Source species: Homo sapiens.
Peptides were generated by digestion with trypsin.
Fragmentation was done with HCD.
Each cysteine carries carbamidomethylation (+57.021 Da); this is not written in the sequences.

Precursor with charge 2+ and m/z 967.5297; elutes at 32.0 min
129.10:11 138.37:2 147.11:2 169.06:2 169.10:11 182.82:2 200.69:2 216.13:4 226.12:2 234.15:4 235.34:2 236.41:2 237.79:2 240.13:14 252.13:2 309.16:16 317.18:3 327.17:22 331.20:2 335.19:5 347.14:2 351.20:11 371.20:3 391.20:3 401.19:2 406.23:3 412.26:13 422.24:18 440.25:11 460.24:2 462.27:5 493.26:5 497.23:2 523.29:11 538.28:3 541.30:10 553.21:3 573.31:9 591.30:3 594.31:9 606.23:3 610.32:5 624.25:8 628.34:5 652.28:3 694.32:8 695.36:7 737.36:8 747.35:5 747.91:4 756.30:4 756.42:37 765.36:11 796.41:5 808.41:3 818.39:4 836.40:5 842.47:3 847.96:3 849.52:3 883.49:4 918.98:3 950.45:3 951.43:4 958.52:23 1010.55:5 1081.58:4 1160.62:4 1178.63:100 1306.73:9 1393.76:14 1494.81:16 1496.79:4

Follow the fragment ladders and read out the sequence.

The precursor sits at m/z 967.5297 with charge 2+, so the neutral mass is 1933.045 Da.

y series from the C-terminal end, starting value H2O + H+ (19.018):
y1 147.11: +128.09 = K
y2 234.15: +87.04 = S
y3 335.19: +101.04 = T
y4 406.23: +71.04 = A
y5 493.26: +87.03 = S
y6 594.31: +101.05 = T
y7 695.36: +101.05 = T
y8 796.41: +101.05 = T
y10 1010.55: +214.14 = a gap that fits L/I + T (order open)
y11 1081.58: +71.03 = A
y12 1178.63: +97.05 = P
y13 1306.73: +128.10 = K
y14 1393.76: +87.03 = S
y15 1494.81: +101.05 = T
Last y ion to whole peptide (MH+): 439.24 = unidentified residues

The b ions, taken from the N-terminus, build up from a proton (1.007):
b2 169.10: +168.09 = a gap that fits A + P (order open)
b3 240.13: +71.03 = A
b4 327.17: +87.04 = S
b5 440.25: +113.08 = L/I
b6 541.30: +101.05 = T
b7 628.34: +87.04 = S
b8 756.42: +128.08 = K

From these steps alone: [168.09 Da]ASLTSKPA[214.14 Da]TTTSATSK. L = Leu or Ile.

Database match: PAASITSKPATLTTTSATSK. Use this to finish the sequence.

The gap of 168.09 is PA, calculated 168.090.
The gap of 214.14 is TL, calculated 214.132.
Whole peptide: calculated 1933.037 Da, measured 1933.045.

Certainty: very high
Assignments: 129.10 (y(1)-H2O), 147.11 (y(1)), 169.10 (b(2)), 216.13 (y(2)-H2O), 234.15 (y(2)), 240.13 (b(3)), 309.16 (b(4)-H2O), 317.18 (y(3)-H2O), 327.17 (b(4)), 335.19 (y(3)), 406.23 (y(4)), 412.26 (a(5)), 422.24 (b(5)-H2O), 440.25 (b(5)), 493.26 (y(5)), 523.29 (b(6)-H2O), 541.30 (b(6)), 594.31 (y(6)), 610.32 (b(7)-H2O), 628.34 (b(7)), 695.36 (y(7)), 747.91 (y(15)²⁺), 756.42 (b(8)), 796.41 (y(8)), 847.96 (y(17)²⁺), 883.49 (y(18)²⁺), 958.52 (parent-H2O²⁺), 1010.55 (y(10)), 1081.58 (y(11)), 1160.62 (y(12)-H2O), 1178.63 (y(12)), 1306.73 (y(13)), 1393.76 (y(14)), 1494.81 (y(15))